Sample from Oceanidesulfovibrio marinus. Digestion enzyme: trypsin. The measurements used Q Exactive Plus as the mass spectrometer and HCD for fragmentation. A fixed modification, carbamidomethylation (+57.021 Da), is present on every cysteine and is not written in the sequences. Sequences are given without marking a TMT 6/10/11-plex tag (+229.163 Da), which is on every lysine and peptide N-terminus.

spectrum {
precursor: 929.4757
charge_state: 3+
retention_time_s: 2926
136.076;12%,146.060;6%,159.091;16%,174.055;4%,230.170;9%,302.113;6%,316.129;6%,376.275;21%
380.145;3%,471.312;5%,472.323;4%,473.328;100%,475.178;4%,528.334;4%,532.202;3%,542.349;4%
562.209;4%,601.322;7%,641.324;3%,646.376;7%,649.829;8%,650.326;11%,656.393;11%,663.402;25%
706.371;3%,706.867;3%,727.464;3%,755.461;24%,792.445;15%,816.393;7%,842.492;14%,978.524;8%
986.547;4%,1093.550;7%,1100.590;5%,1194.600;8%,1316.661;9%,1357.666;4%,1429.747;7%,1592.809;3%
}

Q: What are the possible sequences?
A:
1) LQANVSSGNTDLYTDWEW(+3.99)PK 90%

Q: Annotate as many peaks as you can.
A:
136.076 → Imm-Y
159.091 → Imm-W
230.170 → tag ion
302.113 → internal DW
316.129 → internal WE
376.275 → y1+
380.145 → internal YTD
471.312 → b2+
473.328 → y2+
532.202 → internal TDWE
542.349 → b3+
646.376 → y3-NH3+
656.393 → b4+
663.402 → y3+
727.464 → a5+
755.461 → b5+
792.445 → y4+
842.492 → b6+
978.524 → y5+
986.547 → b8+
1093.550 → y6+
1100.590 → b9+
1194.600 → y7+
1316.661 → b11+
1357.666 → y8+
1429.747 → b12+
1592.809 → b13+

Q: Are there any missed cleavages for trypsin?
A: None were missed.

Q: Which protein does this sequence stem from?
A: Periplasmic [NiFe] hydrogenase large subunit (DQK91_07035, A0A6P1ZIP9), residues 435 to 454.

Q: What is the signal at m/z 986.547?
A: The peak at m/z 986.547 is the ion b8+, which here means the first 8 residues (LQANVSSG), charge 1+.